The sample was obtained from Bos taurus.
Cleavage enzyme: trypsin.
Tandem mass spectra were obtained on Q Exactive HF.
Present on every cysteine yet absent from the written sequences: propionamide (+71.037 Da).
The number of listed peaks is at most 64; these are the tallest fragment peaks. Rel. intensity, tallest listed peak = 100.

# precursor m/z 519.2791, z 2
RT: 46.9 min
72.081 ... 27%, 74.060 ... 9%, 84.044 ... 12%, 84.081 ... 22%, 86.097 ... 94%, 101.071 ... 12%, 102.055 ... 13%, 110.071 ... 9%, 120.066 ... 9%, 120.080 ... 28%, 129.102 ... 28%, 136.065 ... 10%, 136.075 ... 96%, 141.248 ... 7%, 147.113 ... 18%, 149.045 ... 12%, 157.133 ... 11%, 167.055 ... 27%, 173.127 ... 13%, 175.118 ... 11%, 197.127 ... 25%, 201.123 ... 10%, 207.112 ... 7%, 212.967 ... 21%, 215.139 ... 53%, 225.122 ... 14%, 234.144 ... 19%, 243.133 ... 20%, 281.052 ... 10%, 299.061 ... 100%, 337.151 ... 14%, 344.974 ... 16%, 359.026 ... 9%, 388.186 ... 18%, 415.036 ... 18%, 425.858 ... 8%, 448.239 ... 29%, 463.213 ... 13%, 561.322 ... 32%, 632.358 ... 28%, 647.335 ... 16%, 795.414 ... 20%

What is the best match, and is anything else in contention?
1. ELYAIDVSK: firm

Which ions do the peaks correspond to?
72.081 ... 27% [imm. V], 74.060 ... 9% [?], 84.044 ... 12% [imm. E-H2O], 84.081 ... 22% [imm. K-NH3], 86.097 ... 94% [imm. L/I], 101.071 ... 12% [?], 102.055 ... 13% [a1], 110.071 ... 9% [?], 120.066 ... 9% [?], 120.080 ... 28% [?], 129.102 ... 28% [y1-H2O], 136.065 ... 10% [?], 136.075 ... 96% [imm. Y], 141.248 ... 7% [?], 147.113 ... 18% [y1], 149.045 ... 12% [?], 157.133 ... 11% [?], 167.055 ... 27% [?], 173.127 ... 13% [?], 175.118 ... 11% [?], 197.127 ... 25% [?], 201.123 ... 10% [?], 207.112 ... 7% [?], 212.967 ... 21% [?], 215.139 ... 53% [a2], 225.122 ... 14% [b2-H2O], 234.144 ... 19% [y2], 243.133 ... 20% [b2], 281.052 ... 10% [?], 299.061 ... 100% [?], 337.151 ... 14% [?], 344.974 ... 16% [?], 359.026 ... 9% [?], 388.186 ... 18% [b3-H2O], 415.036 ... 18% [?], 425.858 ... 8% [?], 448.239 ... 29% [y4], 463.213 ... 13% [?], 561.322 ... 32% [y5], 632.358 ... 28% [y6], 647.335 ... 16% [?], 795.414 ... 20% [y7]

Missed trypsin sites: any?
Missed sites: 0.